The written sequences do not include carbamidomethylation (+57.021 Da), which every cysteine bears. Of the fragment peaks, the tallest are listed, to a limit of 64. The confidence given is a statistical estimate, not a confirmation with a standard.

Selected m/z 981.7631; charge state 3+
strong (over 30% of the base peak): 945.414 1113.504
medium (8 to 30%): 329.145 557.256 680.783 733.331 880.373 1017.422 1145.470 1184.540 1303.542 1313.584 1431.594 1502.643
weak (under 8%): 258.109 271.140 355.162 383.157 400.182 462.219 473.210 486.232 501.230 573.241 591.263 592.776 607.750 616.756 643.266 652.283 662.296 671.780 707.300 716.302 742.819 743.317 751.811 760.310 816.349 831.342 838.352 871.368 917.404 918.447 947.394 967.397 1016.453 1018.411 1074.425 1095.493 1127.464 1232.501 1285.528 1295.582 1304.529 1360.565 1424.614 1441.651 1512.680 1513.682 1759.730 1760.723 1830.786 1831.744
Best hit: KDAGESGDADAGASAGAAQEAPAPDAAEGEEK
Certainty: 0.99
Molecular formula: C117H183N35O54
Calculated monoisotopic mass: 2942.2650 Da
Share of listed intensity explained: 91%
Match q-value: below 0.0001
Species: Ectocarpus siliculosus
Order taken from the database: K1-E5, S6-D8, D10-A11, P24-D25, G29-K32
Marked peaks:
462.219 → y4+
591.263 → y5+
662.296 → y6+
733.331 → y7+
945.414 → y9+
473.210 → y9++
1016.453 → y10+
1113.504 → y11+
557.256 → y11++
1184.540 → y12+
592.776 → y12++
1313.584 → y13+
1441.651 → y14+
1512.680 → y15+
501.230 → b5+
760.310 → b8+
831.342 → b9+
1017.422 → b11+
1074.425 → b12+
1145.470 → b13+
573.241 → b13++
1232.501 → b14+
616.756 → b14++
1303.542 → b15+
652.283 → b15++
1360.565 → b16+
680.783 → b16++
1431.594 → b17+
716.302 → b17++
1502.643 → b18+
751.811 → b18++
1759.730 → b20+
880.373 → b20++
1830.786 → b21+
1095.493 → y11-H2O+
1295.582 → y13-H2O+
1424.614 → y14-NH3+
355.162 → b4-NH3+
1127.464 → b13-H2O+
607.750 → b14-H2O++
1285.528 → b15-H2O+
643.266 → b15-H2O++
671.780 → b16-H2O++
707.300 → b17-H2O++
742.819 → b18-H2O++
743.317 → b18-NH3++
871.368 → b20-H2O++
258.109 → int QE
271.140 → int AAQ
329.145 → int AQE
400.182 → int AAQE
1513.682 → y15+ 13C
1760.723 → b20+ 13C

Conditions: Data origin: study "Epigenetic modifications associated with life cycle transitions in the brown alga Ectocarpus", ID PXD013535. The origin of the sample is Ectocarpus siliculosus. Sample details: strain: Ec32; material: histones from isolated nuclei; extract: acid-extracted histones, SDS-PAGE gel band, protease digest. The proteins were cleaved with trypsin. The instrument was Q Exactive HF-X, and the fragmentation method was HCD.